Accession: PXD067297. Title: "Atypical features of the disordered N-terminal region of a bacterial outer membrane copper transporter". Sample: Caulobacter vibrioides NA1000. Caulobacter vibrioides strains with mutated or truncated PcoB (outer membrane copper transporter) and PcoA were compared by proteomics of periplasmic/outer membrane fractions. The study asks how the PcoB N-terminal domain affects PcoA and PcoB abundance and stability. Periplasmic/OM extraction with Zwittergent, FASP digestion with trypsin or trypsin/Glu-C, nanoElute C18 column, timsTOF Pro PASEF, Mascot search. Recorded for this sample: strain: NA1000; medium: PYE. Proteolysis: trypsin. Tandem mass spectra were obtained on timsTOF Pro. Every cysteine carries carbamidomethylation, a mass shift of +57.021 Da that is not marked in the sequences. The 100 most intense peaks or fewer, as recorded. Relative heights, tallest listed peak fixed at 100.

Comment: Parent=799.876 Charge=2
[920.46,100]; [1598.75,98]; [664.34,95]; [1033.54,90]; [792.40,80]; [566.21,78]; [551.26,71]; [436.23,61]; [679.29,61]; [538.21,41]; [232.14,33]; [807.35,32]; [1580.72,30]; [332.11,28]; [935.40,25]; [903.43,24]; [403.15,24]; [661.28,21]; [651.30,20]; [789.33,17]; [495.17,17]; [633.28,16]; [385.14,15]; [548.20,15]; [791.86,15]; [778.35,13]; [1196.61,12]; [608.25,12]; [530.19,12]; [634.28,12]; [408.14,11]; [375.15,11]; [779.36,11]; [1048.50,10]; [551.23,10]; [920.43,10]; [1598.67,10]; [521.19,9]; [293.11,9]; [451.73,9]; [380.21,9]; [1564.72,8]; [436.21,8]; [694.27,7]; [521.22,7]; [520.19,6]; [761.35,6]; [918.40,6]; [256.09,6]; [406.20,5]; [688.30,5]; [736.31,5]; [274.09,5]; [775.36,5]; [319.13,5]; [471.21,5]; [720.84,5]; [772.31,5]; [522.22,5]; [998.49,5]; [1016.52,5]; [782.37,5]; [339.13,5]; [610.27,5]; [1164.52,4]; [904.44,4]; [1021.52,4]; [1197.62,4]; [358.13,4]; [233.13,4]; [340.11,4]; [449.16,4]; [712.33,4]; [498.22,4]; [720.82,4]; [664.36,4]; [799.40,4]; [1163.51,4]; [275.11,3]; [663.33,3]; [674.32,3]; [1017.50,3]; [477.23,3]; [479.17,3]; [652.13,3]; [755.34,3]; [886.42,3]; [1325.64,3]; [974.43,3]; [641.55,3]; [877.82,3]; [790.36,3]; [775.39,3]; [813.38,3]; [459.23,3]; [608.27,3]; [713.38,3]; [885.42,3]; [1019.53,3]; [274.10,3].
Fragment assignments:
y2: 232.14
y4: 436.23
y5: 551.26
y6: 664.34
y7: 792.40
y8: 920.46
y9: 1033.54
y10: 1196.61
y11: 1325.64
y11 2+: 663.33
y12 2+: 720.84
b3: 274.10
b4: 403.15
b5: 566.21
b6: 679.29
b7: 807.35
b8: 935.40
b9: 1048.50
b10: 1163.51
y7-NH3: 775.36
y8-NH3: 903.43
y8-H2O 2+: 451.73
y9-NH3: 1016.52
y12-NH3 2+: 712.33
b3-H2O: 256.09
b4-H2O: 385.14
b5-H2O: 548.20
b6-H2O: 661.28
b7-H2O: 789.33
a5: 538.21
a6: 651.30
a7: 779.36
parent: 1598.75
internal EY: 293.11
internal SDE: 332.11
internal EYL: 406.20
internal DEY: 408.14
internal SDEY: 495.17
internal DEYL: 521.22
y8-NH3 13C: 904.44
b10 13C: 1164.52
y10 13C: 1197.62
Top hit: ASDEYLQQLDGFGR (firm, 99%)
Elemental formula: C69H103N19O25
Bonds covered: 10 of 13
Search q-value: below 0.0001
Taxon: Caulobacter vibrioides
Neutral mass: 1597.737 Da
Residues whose order the peaks leave open: A1-S2, G11-F12, G13-R14